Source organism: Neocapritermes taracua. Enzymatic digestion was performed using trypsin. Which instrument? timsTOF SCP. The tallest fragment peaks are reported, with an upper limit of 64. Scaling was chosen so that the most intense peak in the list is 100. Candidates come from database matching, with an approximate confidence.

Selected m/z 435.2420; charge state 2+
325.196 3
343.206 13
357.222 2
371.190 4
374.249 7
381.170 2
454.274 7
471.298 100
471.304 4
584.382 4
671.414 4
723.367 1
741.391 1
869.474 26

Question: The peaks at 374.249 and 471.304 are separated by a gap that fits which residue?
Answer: Here the gap is 97.055, a match for proline (P) with its residue mass of 97.053.

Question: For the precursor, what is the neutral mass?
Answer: Using (m/z − 1.00728) × 2, the mass is 868.469 Da.

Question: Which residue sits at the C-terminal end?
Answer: It is lysine (K).

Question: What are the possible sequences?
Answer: [Gln->pyro-Glu]-QSSLPARK, probability 99%

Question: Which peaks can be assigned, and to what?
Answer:
| m/z | ion |
|---|---|
| 357.222 | y3-NH3+ |
| 374.249 | y3+ |
| 381.170 | b4-H2O+ |
| 454.274 | y4-NH3+ |
| 471.304 | y4+ |
| 584.382 | y5+ |
| 671.414 | y6+ |
| 723.367 | b7+ |
| 869.474 | p+ |

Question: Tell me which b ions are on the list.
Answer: b7.

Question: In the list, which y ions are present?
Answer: y3, y4, y5 and y6.